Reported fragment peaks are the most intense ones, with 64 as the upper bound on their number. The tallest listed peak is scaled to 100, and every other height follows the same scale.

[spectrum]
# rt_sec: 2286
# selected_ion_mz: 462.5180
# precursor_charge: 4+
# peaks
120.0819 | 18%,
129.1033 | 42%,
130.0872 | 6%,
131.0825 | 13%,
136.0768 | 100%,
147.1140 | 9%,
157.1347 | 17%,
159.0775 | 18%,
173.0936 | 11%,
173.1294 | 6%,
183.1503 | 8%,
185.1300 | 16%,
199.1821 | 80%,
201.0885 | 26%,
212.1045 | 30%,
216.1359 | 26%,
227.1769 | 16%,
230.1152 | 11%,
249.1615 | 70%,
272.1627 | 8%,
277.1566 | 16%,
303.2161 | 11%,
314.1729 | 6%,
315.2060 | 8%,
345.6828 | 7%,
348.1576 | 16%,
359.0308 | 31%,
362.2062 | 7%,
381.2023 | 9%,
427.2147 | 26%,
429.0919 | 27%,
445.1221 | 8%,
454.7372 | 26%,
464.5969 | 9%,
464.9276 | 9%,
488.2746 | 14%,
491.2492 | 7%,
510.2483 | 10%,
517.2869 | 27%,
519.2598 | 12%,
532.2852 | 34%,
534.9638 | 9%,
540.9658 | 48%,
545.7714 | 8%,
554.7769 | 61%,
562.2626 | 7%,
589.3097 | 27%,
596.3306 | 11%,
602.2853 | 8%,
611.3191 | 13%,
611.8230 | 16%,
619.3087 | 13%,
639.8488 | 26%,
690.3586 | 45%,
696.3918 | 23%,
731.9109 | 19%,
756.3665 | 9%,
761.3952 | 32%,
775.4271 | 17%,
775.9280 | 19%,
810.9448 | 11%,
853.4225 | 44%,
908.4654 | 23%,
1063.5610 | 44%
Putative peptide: LIASALSKPLPHQEGASK - 0.99
Modified residues: none
Monoisotopic mass: 1846.0312 Da
Share of listed intensity explained: 48%
Bonds covered: 13 of 17
Protein: Protein FAM217B (FAM217B, Q9NTX9)
Location: 226-243
Peak annotations: 147.1140 y1+; 362.2062 y4+; 491.2492 y5+; 619.3087 y6+; 756.3665 y7+; 853.4225 y8+; 427.2147 y8++; 1063.5610 y10+; 532.2852 y10++; 596.3306 y11++; 639.8488 y12++; 696.3918 y13++; 464.5969 y13+++; 731.9109 y14++; 488.2746 y14+++; 775.4271 y15++; 517.2869 y15+++; 810.9448 y16++; 540.9658 y16+++; 227.1769 b2+; 129.1033 y1-H2O+; 130.0872 y1-NH3+; 216.1359 y2-H2O+; 173.0936 y4-NH3++; 602.2853 y6-NH3+; 199.1821 a2+; 212.1045 int. ASA-H2O; 230.1152 int. ASA; 272.1627 int. IAS; 464.9276 y13+++ 13C; 775.9280 y15++ 13C

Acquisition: Species: Homo sapiens. Digestion: trypsin. Fragmentation type: HCD.